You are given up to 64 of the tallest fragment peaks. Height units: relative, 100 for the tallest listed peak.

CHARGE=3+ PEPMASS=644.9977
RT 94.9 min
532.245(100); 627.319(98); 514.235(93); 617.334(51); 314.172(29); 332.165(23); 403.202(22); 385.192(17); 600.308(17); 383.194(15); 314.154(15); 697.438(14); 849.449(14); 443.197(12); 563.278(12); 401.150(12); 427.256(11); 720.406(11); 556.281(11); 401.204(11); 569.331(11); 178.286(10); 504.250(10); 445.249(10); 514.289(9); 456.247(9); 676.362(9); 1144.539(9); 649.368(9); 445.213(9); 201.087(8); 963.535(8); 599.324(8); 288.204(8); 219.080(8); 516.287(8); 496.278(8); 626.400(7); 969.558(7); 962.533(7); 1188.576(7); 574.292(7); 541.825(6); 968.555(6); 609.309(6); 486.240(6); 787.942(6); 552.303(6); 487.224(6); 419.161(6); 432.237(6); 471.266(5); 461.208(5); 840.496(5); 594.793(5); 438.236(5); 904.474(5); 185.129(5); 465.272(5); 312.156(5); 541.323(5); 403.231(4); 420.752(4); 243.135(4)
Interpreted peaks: y_3 +AWR 432.237 | y_4 +M 563.278 | y_5 +I 676.362 | y_7 +DI 904.474 | b_11 1144.539
Putative IDs:
1. VVSPESTSEIDIIMAWR	good
Precursor mass error: +2.6 ppm
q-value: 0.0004
Source protein: HTH-type transcriptional regulator YhaJ (yhaJ, P67661)
Species: Escherichia coli
Stretches of unproven order: V1-I10, A15-R17

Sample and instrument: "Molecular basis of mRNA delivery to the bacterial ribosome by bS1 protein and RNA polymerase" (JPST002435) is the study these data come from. The sample material stems from Escherichia coli. The study examines how the 30S ribosomal subunit is recruited to mRNAs by ribosomal protein bS1 and RNA polymerase, combining cryo-EM, single-molecule fluorescence and whole-cell cross-linking mass spectrometry. These runs are peptide size-exclusion fractions of one cross-linked E. coli sample enriched by RNA polymerase (RpoB) pull-down, each injected once or twice. Sample details: fraction: peptide SEC fraction 9. The digestion used trypsin. Spectra from Orbitrap Fusion Lumos, fragmentation method HCD.